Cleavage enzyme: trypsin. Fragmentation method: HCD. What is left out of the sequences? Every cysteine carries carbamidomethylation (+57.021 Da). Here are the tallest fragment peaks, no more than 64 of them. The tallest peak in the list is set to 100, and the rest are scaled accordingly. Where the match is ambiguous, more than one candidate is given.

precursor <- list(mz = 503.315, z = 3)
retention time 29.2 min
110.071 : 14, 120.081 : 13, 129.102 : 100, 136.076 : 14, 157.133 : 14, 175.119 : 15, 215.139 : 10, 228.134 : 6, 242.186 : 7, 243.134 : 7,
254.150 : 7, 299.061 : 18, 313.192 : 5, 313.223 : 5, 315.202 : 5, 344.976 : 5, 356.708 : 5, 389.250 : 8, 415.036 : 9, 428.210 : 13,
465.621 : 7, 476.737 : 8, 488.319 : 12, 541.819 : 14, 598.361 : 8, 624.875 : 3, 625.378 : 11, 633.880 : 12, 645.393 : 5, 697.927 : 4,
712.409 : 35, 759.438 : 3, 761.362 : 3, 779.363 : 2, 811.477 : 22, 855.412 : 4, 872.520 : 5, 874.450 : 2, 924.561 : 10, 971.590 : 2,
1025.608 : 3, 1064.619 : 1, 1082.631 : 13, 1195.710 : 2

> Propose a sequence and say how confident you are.
LKALGTLVSHVTLR 99%

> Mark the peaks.
110.07 [H immonium], 175.12 [y1], 215.14 [internal TL], 242.19 [b2], 313.19 [y5²⁺], 313.22 [b3], 356.71 [y6²⁺], 389.25 [y3], 465.62 [y13³⁺], 488.32 [y4], 541.82 [y10²⁺], 598.36 [y11²⁺], 624.88 [y12-H2O²⁺], 625.38 [y5], 633.88 [y12²⁺], 697.93 [y13²⁺], 712.41 [y6], 811.48 [y7], 924.56 [y8], 1025.61 [y9], 1064.62 [y10-H2O], 1082.63 [y10], 1195.71 [y11]